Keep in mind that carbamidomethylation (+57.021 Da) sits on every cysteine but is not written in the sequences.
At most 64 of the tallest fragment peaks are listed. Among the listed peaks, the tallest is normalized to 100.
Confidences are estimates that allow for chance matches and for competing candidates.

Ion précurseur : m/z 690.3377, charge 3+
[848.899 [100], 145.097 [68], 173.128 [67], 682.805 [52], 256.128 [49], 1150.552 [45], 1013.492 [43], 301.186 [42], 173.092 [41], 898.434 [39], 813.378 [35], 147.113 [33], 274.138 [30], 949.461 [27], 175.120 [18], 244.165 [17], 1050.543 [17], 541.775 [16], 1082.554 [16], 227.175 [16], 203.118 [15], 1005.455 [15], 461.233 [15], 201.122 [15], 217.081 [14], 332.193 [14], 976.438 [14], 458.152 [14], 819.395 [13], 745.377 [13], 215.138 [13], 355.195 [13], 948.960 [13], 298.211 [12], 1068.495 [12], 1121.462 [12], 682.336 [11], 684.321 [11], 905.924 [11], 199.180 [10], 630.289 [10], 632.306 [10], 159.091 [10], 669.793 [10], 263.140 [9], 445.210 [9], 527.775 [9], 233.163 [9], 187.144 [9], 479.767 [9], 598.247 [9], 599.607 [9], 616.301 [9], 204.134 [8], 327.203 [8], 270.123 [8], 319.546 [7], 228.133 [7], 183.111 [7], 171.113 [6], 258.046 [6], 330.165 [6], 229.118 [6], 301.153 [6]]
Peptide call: TATVAFDNVHFEYIEGQK
Probability: 99%
Modifications: none
Mass error: +0.5 ppm
From protein: Iron-sulfur clusters transporter ABCB7, mitochondrial (ABCB7, O75027)
Location: 469-486
Protein's organism: Homo sapiens
Measured neutral mass: 2067.991 Da
What each peak is: 145.097 = a2; 147.113 = y1; 171.113 = internal VA; 173.092 = b2; 173.128 = internal TV-CO; 183.111 = internal TV-H2O; 201.122 = internal TV; 256.128 = b3-H2O; 274.138 = b3; 332.193 = y3; 355.195 = b4-H2O; 461.233 = y4; 616.301 = y10-H2O++; 682.336 = y11++; 813.378 = y13++; 848.899 = y14++; 898.434 = y15++; 948.960 = y16++; 949.461 = y16++ iso1; 1013.492 = y8; 1150.552 = y9

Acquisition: Organism of origin: Homo sapiens. Sample details: strain: K562; treatment: none (nuclear proteome); extract: nuclear extract, FASP digest; method: label-free, SAX fractionation; fraction: SAX pH 5. The method of fragmentation was HCD.